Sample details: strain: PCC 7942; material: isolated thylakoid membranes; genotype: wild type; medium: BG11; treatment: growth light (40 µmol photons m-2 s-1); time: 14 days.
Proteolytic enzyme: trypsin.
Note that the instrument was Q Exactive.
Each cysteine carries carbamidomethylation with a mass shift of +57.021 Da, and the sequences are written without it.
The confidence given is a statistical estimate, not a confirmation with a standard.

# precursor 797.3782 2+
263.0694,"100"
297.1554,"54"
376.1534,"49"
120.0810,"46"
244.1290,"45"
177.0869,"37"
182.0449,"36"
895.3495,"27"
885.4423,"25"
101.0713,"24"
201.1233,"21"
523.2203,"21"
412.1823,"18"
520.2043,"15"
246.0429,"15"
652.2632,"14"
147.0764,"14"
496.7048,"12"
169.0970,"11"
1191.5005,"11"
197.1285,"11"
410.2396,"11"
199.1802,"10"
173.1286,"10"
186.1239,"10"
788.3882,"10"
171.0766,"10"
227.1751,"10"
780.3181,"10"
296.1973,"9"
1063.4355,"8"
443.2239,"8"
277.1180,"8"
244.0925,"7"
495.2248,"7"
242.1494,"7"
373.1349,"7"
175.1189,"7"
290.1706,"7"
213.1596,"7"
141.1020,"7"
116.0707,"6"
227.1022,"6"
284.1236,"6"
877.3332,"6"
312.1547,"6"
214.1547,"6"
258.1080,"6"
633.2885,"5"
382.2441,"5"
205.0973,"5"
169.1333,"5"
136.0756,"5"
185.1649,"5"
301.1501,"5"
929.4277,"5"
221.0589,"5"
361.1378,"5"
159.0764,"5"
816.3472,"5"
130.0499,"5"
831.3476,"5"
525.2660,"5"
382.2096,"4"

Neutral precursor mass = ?
The expression (m/z − 1.00728) × 2 evaluates to 1592.742 Da.

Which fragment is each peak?
177.0869 = y2, 290.1706 = y3, 263.0694 = b2, 376.1534 = b3, 523.2203 = b4, 652.2632 = b5, 780.3181 = b6, 895.3495 = b7, 1063.4355 = b9, 1191.5005 = b10, 159.0764 = y2-H2O, 312.1547 = b3-CH4SO, 831.3476 = b7-CH4SO, 877.3332 = b7-H2O, 495.2248 = a4, 284.1236 = internal DPA, 297.1554 = internal PAQ, 373.1349 = internal EQD, 410.2396 = internal PAQI, 412.1823 = internal QDPA, 520.2043 = internal FEQD, 101.0713 = imm. Q, 120.0810 = imm. F

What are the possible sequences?
DM[+15.9949]IFEQDPAQILSA
Confidence in the match: 99%

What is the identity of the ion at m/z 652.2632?
That peak, m/z 652.2632, is b5: the first 5 residues (DMIFE), charge 1+.

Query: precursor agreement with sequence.
Theoretical m/z 797.3769; mass error +1.6 ppm.

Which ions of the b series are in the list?
b2, b3, b4, b5, b6, b7, b9 and b10.